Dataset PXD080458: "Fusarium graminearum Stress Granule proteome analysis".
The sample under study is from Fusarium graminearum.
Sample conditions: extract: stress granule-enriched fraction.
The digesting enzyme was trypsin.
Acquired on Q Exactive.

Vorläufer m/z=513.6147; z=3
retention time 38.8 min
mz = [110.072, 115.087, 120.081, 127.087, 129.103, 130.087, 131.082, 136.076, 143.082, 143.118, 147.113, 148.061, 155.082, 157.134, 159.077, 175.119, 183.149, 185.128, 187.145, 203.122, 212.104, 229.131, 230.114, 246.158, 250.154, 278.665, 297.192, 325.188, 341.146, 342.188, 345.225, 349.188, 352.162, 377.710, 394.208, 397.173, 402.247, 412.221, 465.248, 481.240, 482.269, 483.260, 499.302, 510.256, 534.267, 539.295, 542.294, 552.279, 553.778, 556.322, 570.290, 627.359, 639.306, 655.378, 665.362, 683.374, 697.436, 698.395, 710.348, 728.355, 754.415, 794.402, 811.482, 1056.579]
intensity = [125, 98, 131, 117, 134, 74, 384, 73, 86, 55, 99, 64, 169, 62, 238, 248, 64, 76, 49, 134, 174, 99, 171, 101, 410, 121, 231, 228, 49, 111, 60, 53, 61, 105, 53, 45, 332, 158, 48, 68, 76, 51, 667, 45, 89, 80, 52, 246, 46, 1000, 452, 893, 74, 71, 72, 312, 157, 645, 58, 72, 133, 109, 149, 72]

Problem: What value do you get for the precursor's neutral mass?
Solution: 1537.822 Da [(m/z − 1.00728) × 3].

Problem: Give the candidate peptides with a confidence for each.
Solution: SAPGGISSALAAGPGVAR (99%)

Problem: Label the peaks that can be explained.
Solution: 115.09 (internal AA-CO), 127.09 (internal PG-CO), 131.08 (a2), 143.08 (internal AA), 155.08 (internal PG), 157.13 (internal AL-CO), 159.08 (b2), 175.12 (y1), 185.13 (internal AL), 212.10 (internal PGG), 229.13 (y2-NH3), 246.16 (y2), 250.15 (y5^2+), 278.67 (y6^2+), 325.19 (internal PGGI), 345.23 (y3), 352.16 (b5-H2O), 402.25 (y4), 412.22 (internal PGGIS), 465.25 (b6-H2O), 482.27 (y5-NH3), 483.26 (b6), 499.30 (y5), 539.30 (y6-NH3), 542.29 (a7), 552.28 (b7-H2O), 556.32 (y6), 570.29 (b7), 627.36 (y7), 639.31 (b8-H2O), 698.40 (y8), 710.35 (b9-H2O), 728.36 (b9), 811.48 (y9), 1056.58 (y12)

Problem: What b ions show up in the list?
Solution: b2, b6, b7 and b9.

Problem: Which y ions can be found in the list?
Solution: y1, y2, y3, y4, y5, y6, y7, y8, y9 and y12.